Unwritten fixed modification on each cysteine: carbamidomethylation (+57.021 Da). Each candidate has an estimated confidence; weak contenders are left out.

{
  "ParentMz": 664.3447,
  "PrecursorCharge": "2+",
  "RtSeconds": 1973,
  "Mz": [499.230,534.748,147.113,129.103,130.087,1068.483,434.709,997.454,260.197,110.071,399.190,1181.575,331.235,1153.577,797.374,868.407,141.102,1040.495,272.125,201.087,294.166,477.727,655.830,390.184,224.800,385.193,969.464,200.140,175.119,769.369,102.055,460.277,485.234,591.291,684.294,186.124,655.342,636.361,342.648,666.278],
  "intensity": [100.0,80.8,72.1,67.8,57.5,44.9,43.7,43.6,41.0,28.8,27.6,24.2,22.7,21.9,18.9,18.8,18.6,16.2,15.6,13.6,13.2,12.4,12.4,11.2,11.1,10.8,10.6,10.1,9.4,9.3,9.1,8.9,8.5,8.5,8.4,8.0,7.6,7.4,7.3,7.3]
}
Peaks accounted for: [(147.11, "y_1+ +K"), (260.20, "y_2+ +L"), (331.24, "y_3+ +A"), (460.28, "y_4+ +E"), (294.17, "b_2+ +HR"), (684.29, "b_6+"), (342.65, "b_6++"), (797.37, "b_7+ +L"), (399.19, "b_7++"), (868.41, "b_8+ +A"), (434.71, "b_8++"), (997.45, "b_9+ +E"), (499.23, "b_9++"), (1068.48, "b_10+ +A"), (534.75, "b_10++"), (1181.58, "b_11+ +L"), (591.29, "b_11++"), (129.10, "y_1-H2O+"), (130.09, "y_1-NH3+"), (666.28, "b_6-H2O+"), (390.18, "b_7-H2O++"), (1040.50, "a_10+"), (1153.58, "a_11+"), (655.34, "precursor-H2O++"), (655.83, "precursor-NH3++"), (201.09, "int(AE)"), (272.13, "int(AEA)"), (102.06, "immonium E"), (110.07, "immonium H")]
Leading candidate: HRDGMSLAEALK (99%)
Modified residues: none
Formula: C55H94N18O18S
Precursor mass error: +2.6 ppm
Intensity explained: 88%
Bond coverage: 7 of 11
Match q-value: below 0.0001
Neutral mass: 1326.675 Da
Residues whose order the peaks leave open: H1-R2, D3-S6

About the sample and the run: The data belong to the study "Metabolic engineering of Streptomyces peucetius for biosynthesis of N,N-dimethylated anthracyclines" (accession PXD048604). Organism: Streptomyces peucetius subsp. caesius. Proteolysis: trypsin. Fragmentation was carried out by HCD, with Q Exactive HF as the instrument.